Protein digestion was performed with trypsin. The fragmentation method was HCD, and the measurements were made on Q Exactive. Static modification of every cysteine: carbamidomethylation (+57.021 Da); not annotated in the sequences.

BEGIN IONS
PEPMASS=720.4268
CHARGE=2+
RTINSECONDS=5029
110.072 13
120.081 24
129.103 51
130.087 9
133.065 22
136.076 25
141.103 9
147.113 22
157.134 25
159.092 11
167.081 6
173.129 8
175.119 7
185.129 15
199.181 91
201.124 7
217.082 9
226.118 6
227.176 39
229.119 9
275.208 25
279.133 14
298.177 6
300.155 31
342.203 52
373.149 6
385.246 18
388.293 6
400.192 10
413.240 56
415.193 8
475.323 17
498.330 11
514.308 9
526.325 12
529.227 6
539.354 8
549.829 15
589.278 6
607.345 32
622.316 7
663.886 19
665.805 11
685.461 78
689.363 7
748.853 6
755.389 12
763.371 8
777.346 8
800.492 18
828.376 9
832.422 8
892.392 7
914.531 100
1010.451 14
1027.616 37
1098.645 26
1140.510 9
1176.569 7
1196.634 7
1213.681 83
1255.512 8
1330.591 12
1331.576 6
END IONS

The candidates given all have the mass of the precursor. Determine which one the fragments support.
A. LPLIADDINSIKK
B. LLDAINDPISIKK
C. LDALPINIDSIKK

Option B: LLDAINDPISIKK.

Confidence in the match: 99%
Fragment ions: 129.10 y1-H2O, 130.09 y1-NH3, 147.11 y1, 157.13 internal-AI-CO, 173.13 internal-IS-CO, 185.13 internal-AI, 199.18 a2, 201.12 internal-IS, 227.18 b2, 229.12 internal-LD, 275.21 y2, 298.18 internal-PIS, 300.16 internal-LDA, 342.20 b3, 385.25 a4, 388.29 y3, 413.24 b4, 475.32 y4, 498.33 a5, 514.31 y9++, 526.33 b5, 539.35 internal-PISIK, 549.83 y10++, 607.35 y11++, 663.89 y12++, 685.46 y6, 755.39 b7, 800.49 y7, 914.53 y8, 1027.62 y9, 1098.65 y10, 1213.68 y11